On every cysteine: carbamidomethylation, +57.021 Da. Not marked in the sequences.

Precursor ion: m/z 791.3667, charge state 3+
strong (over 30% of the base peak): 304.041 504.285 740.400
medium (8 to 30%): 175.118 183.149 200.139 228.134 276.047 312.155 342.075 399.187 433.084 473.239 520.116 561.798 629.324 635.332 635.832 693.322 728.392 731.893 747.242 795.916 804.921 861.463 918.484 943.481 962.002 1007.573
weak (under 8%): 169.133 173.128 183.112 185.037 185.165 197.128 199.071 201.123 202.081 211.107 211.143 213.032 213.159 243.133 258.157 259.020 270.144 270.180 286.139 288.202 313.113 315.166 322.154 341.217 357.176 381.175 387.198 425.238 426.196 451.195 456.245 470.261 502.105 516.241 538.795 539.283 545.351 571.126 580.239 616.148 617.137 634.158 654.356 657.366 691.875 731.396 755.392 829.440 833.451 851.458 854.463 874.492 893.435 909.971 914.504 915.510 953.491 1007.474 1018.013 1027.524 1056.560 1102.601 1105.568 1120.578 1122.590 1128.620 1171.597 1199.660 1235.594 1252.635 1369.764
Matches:
1. CCESNLEPLFS(fo)GYIETLRR [probable, 90%]
Monoisotopic mass: 2371.0937 Da | Error: -6.5 ppm | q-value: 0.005 | Observed mass: 2371.078 Da | Order not shown by the fragments: C1-E3, G12-E15, T16-R18
Explained peaks: 175.118 [y1+] | 183.149 [PL-CO internal] | 200.139 [NL-CO internal] | 202.081 [SN internal] | 211.143 [PL internal] | 228.134 [NL internal] | 243.133 [LE internal] | 315.166 [SNL internal] | 357.176 [NLE internal] | 473.239 [PLFS(fo) internal] | 504.285 [y8++] | 545.351 [y4+] | 561.798 [y9++] | 634.158 [b5-NH3+] | 635.332 [y10++] | 635.832 [y10++ 13C] | 657.366 [y5-NH3+] | 691.875 [y11++] | 693.322 [PLFS(fo)GY internal] | 731.396 [y12-H2O++] | 731.893 [y12-NH3++] | 740.400 [y12++] | 747.242 [b6-NH3+] | 795.916 [y13-H2O++] | 804.921 [y13++] | 861.463 [y14++] | 909.971 [y15-NH3++] | 918.484 [y15++] | 953.491 [y16-NH3++] | 962.002 [y16++] | 1018.013 [y17-NH3++] | 1105.568 [y9-NH3+] | 1122.590 [y9+] | 1252.635 [y10-NH3+]

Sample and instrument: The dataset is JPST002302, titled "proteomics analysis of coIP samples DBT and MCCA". The sample was taken from Mus musculus. Sample details: treatment: anti-MCCA antibody pull-down. For digestion, trypsin was used. Instrument and fragmentation method: Q Exactive, HCD.